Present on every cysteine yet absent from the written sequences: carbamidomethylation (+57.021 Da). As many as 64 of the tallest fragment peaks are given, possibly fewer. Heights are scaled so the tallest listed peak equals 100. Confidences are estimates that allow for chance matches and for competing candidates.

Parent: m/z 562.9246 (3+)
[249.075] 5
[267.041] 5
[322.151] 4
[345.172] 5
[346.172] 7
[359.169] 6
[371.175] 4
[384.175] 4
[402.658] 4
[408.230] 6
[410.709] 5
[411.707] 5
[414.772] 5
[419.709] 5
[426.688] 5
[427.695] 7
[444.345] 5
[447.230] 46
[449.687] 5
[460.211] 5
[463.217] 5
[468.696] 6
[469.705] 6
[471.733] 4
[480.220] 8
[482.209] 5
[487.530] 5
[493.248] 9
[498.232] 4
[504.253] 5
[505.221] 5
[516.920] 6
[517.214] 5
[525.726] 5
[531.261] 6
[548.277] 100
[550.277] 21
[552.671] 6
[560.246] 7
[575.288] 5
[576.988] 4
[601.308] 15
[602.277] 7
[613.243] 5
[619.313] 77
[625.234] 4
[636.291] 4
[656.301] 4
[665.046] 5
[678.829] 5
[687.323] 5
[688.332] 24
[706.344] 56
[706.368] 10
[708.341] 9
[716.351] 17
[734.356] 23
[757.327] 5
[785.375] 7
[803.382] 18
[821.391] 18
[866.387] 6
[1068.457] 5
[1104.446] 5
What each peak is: y4 at 447.23 | y5 +T at 548.28 | y6 +A at 619.31 | y7 +S at 706.34 | y8 +C at 866.39 | b5 at 493.25 | b6 +G at 550.28 | b8 +PS at 734.36 | b9 +S at 821.39 | b11 +CS at 1068.46 | y5-NH3 at 531.26 | y6-H2O at 601.31 | y7-H2O at 688.33 | y9-NH3^2 at 468.70 | y11-H2O^2 at 560.25 | b8-H2O at 716.35 | b8-NH3^2 at 359.17 | b9-H2O at 803.38 | b10-H2O^2 at 482.21 | b11-H2O^2 at 525.73
Putative IDs: {"GQLHGGPSSCSATGTNR": "confident, 99%"}
Formula: C65H107N25O26S | Monoisotopic mass: 1685.7540 Da | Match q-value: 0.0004 | Protein match: Protease 1 (P15636) | Taxon: Achromobacter lyticus | Precursor neutral mass: 1685.752 Da | Cleavage: one end was not made by the enzyme

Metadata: Biological source: Homo sapiens. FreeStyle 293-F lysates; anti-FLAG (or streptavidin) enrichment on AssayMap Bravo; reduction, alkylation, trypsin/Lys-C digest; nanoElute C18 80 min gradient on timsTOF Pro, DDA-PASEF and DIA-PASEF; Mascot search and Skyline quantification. Recorded for this sample: strain: FreeStyle 293-F; material: cells; treatment: glucagon (1-29); dose: 1 µM; time: 10 min. Proteolysis: trypsin.